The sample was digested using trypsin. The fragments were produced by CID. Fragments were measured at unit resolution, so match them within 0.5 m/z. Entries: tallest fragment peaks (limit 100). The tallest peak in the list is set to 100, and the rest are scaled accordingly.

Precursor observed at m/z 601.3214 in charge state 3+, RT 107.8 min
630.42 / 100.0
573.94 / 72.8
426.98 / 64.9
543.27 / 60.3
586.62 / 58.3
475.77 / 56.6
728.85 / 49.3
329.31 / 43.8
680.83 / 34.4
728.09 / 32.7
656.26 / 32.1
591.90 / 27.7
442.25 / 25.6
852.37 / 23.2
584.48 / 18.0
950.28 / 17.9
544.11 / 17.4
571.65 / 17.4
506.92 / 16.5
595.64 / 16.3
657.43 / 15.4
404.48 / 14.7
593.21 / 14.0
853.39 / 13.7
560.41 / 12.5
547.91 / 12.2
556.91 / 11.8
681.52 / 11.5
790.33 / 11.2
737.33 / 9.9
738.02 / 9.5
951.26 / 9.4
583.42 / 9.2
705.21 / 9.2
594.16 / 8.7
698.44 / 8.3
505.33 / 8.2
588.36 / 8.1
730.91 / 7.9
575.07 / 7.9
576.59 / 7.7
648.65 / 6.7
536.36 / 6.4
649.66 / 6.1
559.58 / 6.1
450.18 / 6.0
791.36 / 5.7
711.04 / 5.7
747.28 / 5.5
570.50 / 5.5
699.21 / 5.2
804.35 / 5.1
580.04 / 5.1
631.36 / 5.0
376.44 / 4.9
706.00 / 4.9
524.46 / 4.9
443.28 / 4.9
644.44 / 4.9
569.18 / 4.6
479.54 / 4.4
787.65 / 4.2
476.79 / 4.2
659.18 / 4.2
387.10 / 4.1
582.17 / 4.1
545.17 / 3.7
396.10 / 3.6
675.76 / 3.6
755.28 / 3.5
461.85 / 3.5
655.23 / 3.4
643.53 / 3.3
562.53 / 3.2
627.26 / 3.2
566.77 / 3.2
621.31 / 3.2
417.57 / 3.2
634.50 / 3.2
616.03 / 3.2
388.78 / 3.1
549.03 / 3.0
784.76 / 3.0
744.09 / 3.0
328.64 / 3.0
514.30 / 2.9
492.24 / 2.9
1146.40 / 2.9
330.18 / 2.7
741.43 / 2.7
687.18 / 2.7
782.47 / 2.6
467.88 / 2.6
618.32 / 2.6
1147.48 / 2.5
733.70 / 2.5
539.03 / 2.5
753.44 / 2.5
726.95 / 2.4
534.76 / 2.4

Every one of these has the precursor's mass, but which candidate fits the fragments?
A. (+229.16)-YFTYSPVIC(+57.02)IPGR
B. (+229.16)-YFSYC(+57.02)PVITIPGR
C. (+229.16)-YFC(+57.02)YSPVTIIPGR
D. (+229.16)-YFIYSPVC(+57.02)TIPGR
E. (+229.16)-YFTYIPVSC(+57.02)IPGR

Which one? B, (+229.16)-YFSYC(+57.02)PVITIPGR. Number of matched b and y ions: 5 for A, 16 for B, 11 for C, 7 for D and 6 for E.

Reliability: firm
Peak annotations:
630.42 → b8²⁺
573.94 → b7²⁺
426.98 → y8²⁺
543.27 → y5
475.77 → b5²⁺
680.83 → b9²⁺
656.26 → y6
442.25 → y4
852.37 → y8
950.28 → b5
544.11 → y5 M+1
506.92 → y9²⁺
657.43 → y6 M+1
853.39 → y8 M+1
790.33 → b4
737.33 → b10²⁺ or y7-H2O
951.26 → b5 M+1
705.21 → y12²⁺
588.36 → y10²⁺
791.36 → b4 M+1
443.28 → y4 M+1
627.26 → b3
1146.40 → b7
1147.48 → b7 M+1